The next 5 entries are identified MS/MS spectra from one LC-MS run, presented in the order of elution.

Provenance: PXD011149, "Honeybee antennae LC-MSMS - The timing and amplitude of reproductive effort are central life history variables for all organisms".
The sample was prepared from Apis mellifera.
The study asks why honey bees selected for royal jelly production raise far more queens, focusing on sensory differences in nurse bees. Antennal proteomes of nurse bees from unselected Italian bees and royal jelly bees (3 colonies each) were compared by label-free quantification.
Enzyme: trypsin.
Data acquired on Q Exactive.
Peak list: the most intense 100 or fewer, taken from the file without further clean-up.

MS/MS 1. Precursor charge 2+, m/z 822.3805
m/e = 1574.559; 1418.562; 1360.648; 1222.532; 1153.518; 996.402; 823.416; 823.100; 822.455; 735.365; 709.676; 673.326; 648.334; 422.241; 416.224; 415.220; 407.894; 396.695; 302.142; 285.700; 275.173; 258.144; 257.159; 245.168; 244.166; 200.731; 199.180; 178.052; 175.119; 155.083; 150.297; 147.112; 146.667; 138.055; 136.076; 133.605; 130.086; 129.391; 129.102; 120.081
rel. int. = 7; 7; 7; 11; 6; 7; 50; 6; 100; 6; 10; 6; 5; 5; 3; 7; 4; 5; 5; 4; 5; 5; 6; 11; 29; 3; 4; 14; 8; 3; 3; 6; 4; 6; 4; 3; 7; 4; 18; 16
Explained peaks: 147.11 = y1 | 275.17 = y2 | 422.24 = y3 | 648.33 = y5 | 735.37 = y6 | 1222.53 = b11 | 129.10 = y1-18 | 130.09 = y1-17 | 257.16 = y2-18 | 258.14 = y2-17 | 199.18 = a2 | 120.08 = imm F
Shortlist:
#1 LIDEGHEDSPEFQK 90%

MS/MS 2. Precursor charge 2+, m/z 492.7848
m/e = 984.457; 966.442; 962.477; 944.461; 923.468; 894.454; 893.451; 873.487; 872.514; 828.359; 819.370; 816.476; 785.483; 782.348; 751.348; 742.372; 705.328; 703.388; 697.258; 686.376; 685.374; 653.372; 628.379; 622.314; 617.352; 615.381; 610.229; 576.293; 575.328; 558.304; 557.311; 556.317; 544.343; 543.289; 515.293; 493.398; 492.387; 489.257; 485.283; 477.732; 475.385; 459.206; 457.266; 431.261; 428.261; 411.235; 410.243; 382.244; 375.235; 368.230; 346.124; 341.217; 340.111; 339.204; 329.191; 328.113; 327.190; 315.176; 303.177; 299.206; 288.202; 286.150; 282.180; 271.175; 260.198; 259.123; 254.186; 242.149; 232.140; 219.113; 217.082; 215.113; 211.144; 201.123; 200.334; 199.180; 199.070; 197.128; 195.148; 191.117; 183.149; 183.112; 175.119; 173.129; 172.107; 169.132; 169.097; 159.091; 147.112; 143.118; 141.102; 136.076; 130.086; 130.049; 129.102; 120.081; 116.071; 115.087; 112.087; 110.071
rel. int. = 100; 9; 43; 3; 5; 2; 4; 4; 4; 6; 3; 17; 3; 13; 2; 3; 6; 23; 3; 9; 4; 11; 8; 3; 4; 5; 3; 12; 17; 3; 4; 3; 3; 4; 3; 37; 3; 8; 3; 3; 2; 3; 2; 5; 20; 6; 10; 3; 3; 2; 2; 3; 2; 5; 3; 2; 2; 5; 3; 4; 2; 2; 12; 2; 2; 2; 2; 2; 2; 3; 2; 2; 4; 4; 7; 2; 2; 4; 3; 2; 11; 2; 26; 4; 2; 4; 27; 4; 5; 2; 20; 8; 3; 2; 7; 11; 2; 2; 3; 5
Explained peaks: 175.12 = y1 | 232.14 = y2 | 329.19 = y3 | 428.26 = y4 | 485.28 = y5 | 556.32 = y6 | 653.37 = y7 | 327.19 = y7(2+) | 219.11 = b2 | 557.31 = b6 | 215.11 = y2-17 | 411.24 = b4-18 | 191.12 = a2 | 112.09 = imm R-17 | 120.08 = imm F
Shortlist:
#1 FALPAGVPGR 90%

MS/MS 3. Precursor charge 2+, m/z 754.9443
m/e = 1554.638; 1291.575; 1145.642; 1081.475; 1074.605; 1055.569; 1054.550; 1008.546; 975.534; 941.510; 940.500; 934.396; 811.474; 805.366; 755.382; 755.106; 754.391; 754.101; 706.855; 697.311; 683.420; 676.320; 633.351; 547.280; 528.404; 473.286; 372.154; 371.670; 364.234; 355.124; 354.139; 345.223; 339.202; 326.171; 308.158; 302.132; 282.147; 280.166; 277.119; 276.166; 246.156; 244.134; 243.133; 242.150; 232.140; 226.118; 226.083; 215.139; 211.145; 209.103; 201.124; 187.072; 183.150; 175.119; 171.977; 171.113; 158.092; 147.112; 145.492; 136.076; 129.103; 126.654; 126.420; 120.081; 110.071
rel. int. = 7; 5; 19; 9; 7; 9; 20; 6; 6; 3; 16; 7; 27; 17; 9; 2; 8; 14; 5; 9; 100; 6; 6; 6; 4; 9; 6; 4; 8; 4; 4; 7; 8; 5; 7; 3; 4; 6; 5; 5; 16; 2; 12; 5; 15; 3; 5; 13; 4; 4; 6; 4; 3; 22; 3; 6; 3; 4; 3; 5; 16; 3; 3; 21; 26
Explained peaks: 147.11 = y1 | 633.35 = y6 | 975.53 = y9 | 1074.61 = y10 | 1145.64 = y11 | 364.23 = b3 | 129.10 = y1-18 | 110.07 = imm H
Shortlist:
#1 ILHAVQTIGQLSTK 90%

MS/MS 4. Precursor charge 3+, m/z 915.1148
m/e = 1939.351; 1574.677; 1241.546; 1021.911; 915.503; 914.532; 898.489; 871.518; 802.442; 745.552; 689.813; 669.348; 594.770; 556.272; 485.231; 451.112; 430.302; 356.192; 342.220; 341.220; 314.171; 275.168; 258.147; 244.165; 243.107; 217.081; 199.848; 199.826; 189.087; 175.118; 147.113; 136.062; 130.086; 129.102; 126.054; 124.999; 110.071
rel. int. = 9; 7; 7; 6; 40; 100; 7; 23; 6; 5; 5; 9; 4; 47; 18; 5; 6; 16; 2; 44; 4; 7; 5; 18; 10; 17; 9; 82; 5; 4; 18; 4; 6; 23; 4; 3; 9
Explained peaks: 147.11 = y1 | 275.17 = y2 | 1241.55 = y10 | 689.81 = y11(2+) | 217.08 = b2 | 556.27 = b5 | 129.10 = y1-18 | 130.09 = y1-17 | 258.15 = y2-17 | 189.09 = a2 | 110.07 = imm H
Shortlist:
#1 SEEPLKEDIKPVHEESEYSELQK 90%

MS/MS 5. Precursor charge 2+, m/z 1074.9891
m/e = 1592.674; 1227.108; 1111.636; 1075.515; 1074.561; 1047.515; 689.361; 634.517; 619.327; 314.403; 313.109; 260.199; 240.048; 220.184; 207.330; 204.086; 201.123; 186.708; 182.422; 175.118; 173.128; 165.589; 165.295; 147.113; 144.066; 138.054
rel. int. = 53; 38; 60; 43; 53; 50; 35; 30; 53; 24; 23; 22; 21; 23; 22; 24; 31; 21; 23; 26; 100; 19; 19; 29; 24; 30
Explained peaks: 147.11 = y1 | 260.20 = y2 | 619.33 = y5 | 1047.52 = y9 | 1592.67 = y14 | 201.12 = b2 | 173.13 = a2
Shortlist:
#1 SIENLDGEDENSNITEELK 90%